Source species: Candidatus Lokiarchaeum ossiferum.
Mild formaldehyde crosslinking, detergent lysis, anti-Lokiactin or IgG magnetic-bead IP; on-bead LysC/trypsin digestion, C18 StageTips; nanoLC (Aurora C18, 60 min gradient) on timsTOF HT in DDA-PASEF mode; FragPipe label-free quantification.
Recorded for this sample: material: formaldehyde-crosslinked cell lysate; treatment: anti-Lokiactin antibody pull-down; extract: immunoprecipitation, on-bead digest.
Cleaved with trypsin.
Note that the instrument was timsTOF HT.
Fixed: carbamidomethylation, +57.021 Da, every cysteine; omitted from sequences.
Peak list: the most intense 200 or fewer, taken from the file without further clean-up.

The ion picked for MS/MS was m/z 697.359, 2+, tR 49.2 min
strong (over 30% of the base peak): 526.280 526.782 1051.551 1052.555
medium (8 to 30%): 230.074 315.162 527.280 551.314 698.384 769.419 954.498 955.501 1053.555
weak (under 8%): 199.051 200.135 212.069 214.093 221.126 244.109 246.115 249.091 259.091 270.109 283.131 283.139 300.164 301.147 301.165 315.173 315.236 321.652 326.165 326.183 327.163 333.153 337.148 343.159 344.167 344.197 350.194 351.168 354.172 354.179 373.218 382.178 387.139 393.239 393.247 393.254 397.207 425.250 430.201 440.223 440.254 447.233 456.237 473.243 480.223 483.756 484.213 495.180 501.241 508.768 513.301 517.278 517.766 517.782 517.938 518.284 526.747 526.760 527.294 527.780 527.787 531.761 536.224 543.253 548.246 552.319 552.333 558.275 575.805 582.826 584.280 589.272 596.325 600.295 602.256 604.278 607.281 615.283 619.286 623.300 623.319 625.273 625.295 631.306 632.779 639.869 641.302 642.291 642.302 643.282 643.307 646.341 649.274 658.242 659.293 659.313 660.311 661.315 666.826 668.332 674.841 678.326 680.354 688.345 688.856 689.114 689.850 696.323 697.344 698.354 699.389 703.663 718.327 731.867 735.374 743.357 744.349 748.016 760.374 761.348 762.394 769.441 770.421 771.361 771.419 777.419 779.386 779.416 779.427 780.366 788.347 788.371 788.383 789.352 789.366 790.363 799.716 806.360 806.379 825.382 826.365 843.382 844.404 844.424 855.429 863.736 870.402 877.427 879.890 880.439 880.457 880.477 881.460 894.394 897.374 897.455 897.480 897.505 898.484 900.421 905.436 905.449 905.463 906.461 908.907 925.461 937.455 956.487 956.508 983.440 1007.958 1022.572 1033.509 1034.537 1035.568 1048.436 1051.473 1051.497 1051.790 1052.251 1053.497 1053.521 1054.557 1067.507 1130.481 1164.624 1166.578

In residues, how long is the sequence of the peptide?
14 amino acid residues.

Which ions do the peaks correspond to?
y3 = 393.247, y5 = 551.314, y7 = 769.419, y8 = 897.480, y9 = 954.498, y10 = 1051.551, y10++ = 526.280, y11 = 1164.624, y11++ = 582.826, b3 = 230.074, b4 = 343.159, b7 = 625.295, b9 = 843.382, b10 = 900.421, y8-NH3 = 880.457, y10-NH3 = 1034.537, y10-H2O++ = 517.278, y10-NH3++ = 517.766, b3-H2O = 212.069, b7-H2O = 607.281, b9-H2O = 825.382, b9-NH3 = 826.365, b11-H2O = 983.440, a4 = 315.162, prec-H2O++ = 688.345, internal PGQ = 283.139, internal PGQA = 354.172, internal PGQAF = 501.241, y10++ M+1 = 526.782, y10++ M+2 = 527.280, y10++ M+3 = 527.780, y10++ M+3 = 527.787, y5 M+1 = 552.319, y7 M+1 = 770.421, y7 M+2 = 771.419, y8-NH3 M+1 = 881.460, y8 M+1 = 898.484, y9 M+1 = 955.501, y9 M+2 = 956.508, y10 M+1 = 1052.555, y10 M+2 = 1053.555, y10 M+3 = 1054.557

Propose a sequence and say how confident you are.
  DGGLPGQAFGTFVK, 99%